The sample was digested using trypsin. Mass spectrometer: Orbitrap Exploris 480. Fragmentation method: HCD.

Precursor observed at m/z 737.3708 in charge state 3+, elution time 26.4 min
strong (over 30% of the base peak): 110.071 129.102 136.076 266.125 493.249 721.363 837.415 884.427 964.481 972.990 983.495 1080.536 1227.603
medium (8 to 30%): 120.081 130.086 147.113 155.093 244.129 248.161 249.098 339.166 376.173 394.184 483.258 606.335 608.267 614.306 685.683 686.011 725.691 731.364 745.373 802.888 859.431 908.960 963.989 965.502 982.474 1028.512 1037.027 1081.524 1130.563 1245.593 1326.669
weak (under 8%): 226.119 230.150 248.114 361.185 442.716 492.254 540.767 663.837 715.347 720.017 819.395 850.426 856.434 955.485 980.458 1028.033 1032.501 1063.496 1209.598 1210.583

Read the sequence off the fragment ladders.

For precursor m/z 737.3708 and charge 3+: neutral mass 2209.091 Da.

y ladder (C-terminus first), start = water + proton (19.018):
y1 147.113: +128.095 = K
y2 248.161: +101.048 = T
y? 608.267: +360.106 = an unread stretch
y? 837.415: +229.148 = a gap that fits K + T (order open)
y? 965.502: +128.087 = K
y? 1080.536: +115.034 = D
y? 1227.603: +147.067 = F
y? 1326.669: +99.066 = V
Step from the final y ion to the whole peptide (MH+): 883.43 = an unread stretch

b series (read from the N-terminus; start 1.007, a proton):
b2 266.125: +265.118 = a gap that fits H + Q (order open)
b3 394.184: +128.059 = Q
b4 493.249: +99.065 = V
b5 606.335: +113.086 = L/I
b6 721.363: +115.028 = D
b7 884.427: +163.064 = Y
b8 983.495: +99.068 = V
b9 1130.563: +147.068 = F
b10 1245.593: +115.030 = D

From these steps alone: <gap 265.118>QVLDYVFDK<gap 229.148><gap 360.106>TK. Any L could be I.

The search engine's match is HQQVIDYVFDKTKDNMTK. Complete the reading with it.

HQ accounts for the 265.118 gap (calc. 265.117).
TK accounts for the 229.148 gap (calc. 229.143).
DNM accounts for the 360.106 gap (calc. 360.110).
Calculated mass 2209.084 Da; observed 2209.091 Da.

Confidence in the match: high, 99%
Peaks accounted for:
147.113: y1
248.161: y2
608.267: y5
837.415: y7
965.502: y8
483.258: y8^2+
1080.536: y9
540.767: y9^2+
1227.603: y10
614.306: y10^2+
1326.669: y11
663.837: y11^2+
745.373: y12^2+
802.888: y13^2+
908.960: y15^2+
972.990: y16^2+
1037.027: y17^2+
266.125: b2
394.184: b3
493.249: b4
606.335: b5
721.363: b6
361.185: b6^2+
884.427: b7
442.716: b7^2+
983.495: b8
492.254: b8^2+
1130.563: b9
1245.593: b10
859.431: b14^2+
1032.501: b17^2+
129.102: y1-H2O
130.086: y1-NH3
230.150: y2-H2O
819.395: y7-H2O
1209.598: y10-H2O
1210.583: y10-NH3
963.989: y16-H2O^2+
964.481: y16-NH3^2+
1028.512: y17-NH3^2+
248.114: b2-H2O
249.098: b2-NH3
376.173: b3-H2O
850.426: b14-H2O^2+
856.434: a7
731.364: prec-H2O^3+
244.129: internal-DK
110.071: H immonium
120.081: F immonium
136.076: Y immonium